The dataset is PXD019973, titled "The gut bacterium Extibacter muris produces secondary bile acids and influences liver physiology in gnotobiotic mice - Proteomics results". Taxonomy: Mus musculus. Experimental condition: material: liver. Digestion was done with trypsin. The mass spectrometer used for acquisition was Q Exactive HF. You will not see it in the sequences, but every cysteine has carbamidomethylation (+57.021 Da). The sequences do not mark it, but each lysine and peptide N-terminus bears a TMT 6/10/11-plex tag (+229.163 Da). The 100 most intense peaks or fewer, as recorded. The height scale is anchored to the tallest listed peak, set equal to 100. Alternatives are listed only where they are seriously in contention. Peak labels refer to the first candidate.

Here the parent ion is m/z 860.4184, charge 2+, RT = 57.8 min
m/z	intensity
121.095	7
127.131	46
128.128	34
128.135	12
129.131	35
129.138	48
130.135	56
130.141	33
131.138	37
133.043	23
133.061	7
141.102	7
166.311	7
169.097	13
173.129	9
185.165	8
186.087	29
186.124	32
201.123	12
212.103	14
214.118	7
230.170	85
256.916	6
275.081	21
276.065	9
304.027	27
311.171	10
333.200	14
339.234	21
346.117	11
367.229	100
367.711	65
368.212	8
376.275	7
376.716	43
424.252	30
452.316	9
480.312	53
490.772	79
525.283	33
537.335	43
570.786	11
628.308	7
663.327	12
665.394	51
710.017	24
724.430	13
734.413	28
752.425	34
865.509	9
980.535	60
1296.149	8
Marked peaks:
mz,ion
127.131,reporter ion
128.128,reporter ion
128.135,reporter ion
129.131,reporter ion
129.138,reporter ion
130.135,reporter ion
130.141,reporter ion
131.138,reporter ion
133.043,imm. C(cam)
173.129,int(SL-CO)
186.087,int(GQ)
186.124,int(NV-CO)
201.123,int(SL)
214.118,int(NV)
230.170,cleaved tag
275.081,int(CN)
276.065,int(DC)
339.234,a1+
346.117,int(CNA)
367.229,b1+
424.252,b6-H2O++
452.316,a2+
480.312,b2+
490.772,b7++
537.335,b3+
570.786,b8++
663.327,b10++
665.394,b4+
724.430,a5+
734.413,b5-H2O+
752.425,b5+
865.509,b6+
980.535,b7+
Sequence: HLGQSLDCNANVY
Confidence in the match: almost certain, 99%
Calculated monoisotopic mass: 1718.8249 Da; Mass error: -1.5 ppm; Explained intensity: 78%; Bonds covered: 9 of 12; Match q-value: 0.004; Precursor neutral mass: 1718.822 Da; Order not fixed by the main ion series: N9-A10, N11-Y13